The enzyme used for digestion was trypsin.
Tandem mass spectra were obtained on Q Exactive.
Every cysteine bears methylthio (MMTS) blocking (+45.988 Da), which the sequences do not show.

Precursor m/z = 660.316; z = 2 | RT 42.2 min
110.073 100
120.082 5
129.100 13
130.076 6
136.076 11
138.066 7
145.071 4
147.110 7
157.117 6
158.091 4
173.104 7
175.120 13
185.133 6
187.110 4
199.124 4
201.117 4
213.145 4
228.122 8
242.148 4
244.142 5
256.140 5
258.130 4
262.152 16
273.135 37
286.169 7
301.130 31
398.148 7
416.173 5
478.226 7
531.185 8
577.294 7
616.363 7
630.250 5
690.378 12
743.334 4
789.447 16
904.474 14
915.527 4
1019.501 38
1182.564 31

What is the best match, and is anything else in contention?
HYDDVLVSESR, probability 99%

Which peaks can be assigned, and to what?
{"immonium H": 110.073, "immonium Y": 136.076, "y(1)-NH3": 158.091, "y(1)": 175.120, "y(2)-H2O": 244.142, "y(2)": 262.152, "a(2)": 273.135, "b(2)": 301.130, "b(3)-H2O": 398.148, "y(4)": 478.226, "b(4)": 531.185, "y(5)": 577.294, "b(5)": 630.250, "y(6)": 690.378, "b(6)": 743.334, "y(7)": 789.447, "y(8)": 904.474, "y(9)": 1019.501, "y(10)": 1182.564}

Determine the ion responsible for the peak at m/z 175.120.
The peak at m/z 175.120 comes from y(1), that is, the last residue (R), charge 1+.

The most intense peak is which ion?
The peak at m/z 110.073 is the ion immonium H, which here means the immonium ion of histidine.